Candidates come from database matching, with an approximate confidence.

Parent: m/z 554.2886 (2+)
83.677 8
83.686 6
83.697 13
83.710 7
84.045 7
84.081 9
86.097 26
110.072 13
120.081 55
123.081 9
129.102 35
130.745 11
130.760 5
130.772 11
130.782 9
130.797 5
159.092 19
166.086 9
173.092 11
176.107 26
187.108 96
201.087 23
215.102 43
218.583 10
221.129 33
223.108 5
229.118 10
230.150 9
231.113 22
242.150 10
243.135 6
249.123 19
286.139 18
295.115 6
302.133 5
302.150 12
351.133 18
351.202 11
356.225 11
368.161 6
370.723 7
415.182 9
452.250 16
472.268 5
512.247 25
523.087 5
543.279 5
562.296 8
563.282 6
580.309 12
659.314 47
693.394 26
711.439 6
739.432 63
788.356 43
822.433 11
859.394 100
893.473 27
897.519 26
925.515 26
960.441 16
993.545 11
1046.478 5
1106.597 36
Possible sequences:
#1 DVAEIQTKGF	0.99
Modified residues: none | Calculated mass: 1106.5608 Da | Mass error: +1.7 ppm | Matched intensity: 33% | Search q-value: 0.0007
Peak identities: 84.045 is imm. E-H2O | 84.081 is imm. K-NH3 | 86.097 is imm. L/I | 120.081 is imm. F | 166.086 is y1 | 187.108 is a2 | 215.102 is b2 | 223.108 is y2 | 286.139 is b3 | 351.202 is y3 | 415.182 is b4 | 452.250 is y4 | 562.296 is y5-H2O | 563.282 is y5-NH3 | 580.309 is y5 | 693.394 is y6 | 822.433 is y7 | 893.473 is y8

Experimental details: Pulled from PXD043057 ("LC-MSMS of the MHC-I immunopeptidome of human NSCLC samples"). Species: Homo sapiens. The sample: material: lung tumor tissue; clinical group: non-small cell lung carcinoma; extract: MHC class I immunoprecipitation (W6/32), eluted peptides. Prep note: protease digestion skipped. The data come from orbitrap.